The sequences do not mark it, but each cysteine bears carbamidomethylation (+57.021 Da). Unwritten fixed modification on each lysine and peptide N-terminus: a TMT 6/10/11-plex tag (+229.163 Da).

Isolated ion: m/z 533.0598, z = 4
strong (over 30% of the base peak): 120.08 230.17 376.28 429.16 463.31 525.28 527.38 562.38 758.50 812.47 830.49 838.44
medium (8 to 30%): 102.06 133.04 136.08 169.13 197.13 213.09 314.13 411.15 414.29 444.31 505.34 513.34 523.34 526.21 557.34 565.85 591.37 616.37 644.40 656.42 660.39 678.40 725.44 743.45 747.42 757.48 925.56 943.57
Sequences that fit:
  ALLESSLPDTDPVVSK (near certain)
Elemental formula: C89[13C]8H163N19[15N]2O31
Monoisotopic mass: 2128.2033 Da
Explained intensity: 68%
Bond coverage: 10 of 15
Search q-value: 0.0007
Observed mass: 2128.210 Da
Cleavage: one end was not made by the enzyme
Annotation: y(2)+ 463.31, y(1)+ 376.28, y(3)+ 562.38, int. PDTD 429.16, y(5)+ 758.50, b(6)-H2O+ 812.47, b(3)+ 527.38, intact tag 230.17, b(6)+ 830.49, b(4)+ 656.42, int. PD 213.09, b(2)+ 414.29, immonium E 102.06, int. PV-CO 169.13, int. PDT 314.13, b(7)+ 943.57, b(5)+ 743.45, b(5)-H2O+ 725.44, b(7)-H2O+ 925.56, int. PDTDP 526.21, int. PV 197.13

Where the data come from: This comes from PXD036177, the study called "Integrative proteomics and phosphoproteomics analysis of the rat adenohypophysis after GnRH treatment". The sample material stems from Rattus norvegicus. Sample conditions: material: adenohypophysis; multiplexed conditions: negative control and GnRH (gonadorelin) treated. The proteins had been digested by trypsin. Spectra were recorded on Q Exactive HF using HCD fragmentation.